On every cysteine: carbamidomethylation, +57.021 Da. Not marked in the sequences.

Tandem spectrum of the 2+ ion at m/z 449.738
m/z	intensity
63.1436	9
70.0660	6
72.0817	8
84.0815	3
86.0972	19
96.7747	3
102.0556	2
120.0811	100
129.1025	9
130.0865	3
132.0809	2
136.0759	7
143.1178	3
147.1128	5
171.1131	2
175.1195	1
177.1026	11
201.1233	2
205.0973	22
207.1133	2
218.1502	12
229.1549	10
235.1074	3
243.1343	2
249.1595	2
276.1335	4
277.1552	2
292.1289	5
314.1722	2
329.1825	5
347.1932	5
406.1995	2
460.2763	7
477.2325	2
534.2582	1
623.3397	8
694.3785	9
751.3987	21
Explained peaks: 147.1128 = y1, 218.1502 = y2, 347.1932 = y3, 460.2763 = y4, 623.3397 = y5, 694.3785 = y6, 751.3987 = y7, 205.0973 = b2, 276.1335 = b3, 129.1025 = y1-H2O, 130.0865 = y1-NH3, 201.1233 = y2-NH3, 329.1825 = y3-H2O, 177.1026 = a2, 207.1133 = AY-CO internal, 235.1074 = AY internal, 243.1343 = LE internal, 249.1595 = YL-CO internal, 277.1552 = YL internal, 292.1289 = GAY internal, 314.1722 = LEA internal, 406.1995 = YLE internal, 477.2325 = AYLE internal, 84.0815 = K-NH3 immonium, 86.0972 = L/I immonium, 102.0556 = E immonium, 120.0811 = F immonium, 136.0759 = Y immonium
Rank 1: FGAYLEAK
How sure: 99%
Other contenders: none in contention
Modified residues: none
Elemental formula: C43H63N9O12
Calculated monoisotopic mass: 897.4596 Da
Matched intensity: 86%
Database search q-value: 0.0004
Order taken from the database: none

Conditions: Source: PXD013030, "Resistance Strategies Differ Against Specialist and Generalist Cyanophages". Recorded for this sample: organism: Synechococcus; treatment: cyanophage infection. The peptides result from digestion with trypsin. Acquisition details: instrument Q Exactive, fragmentation HCD.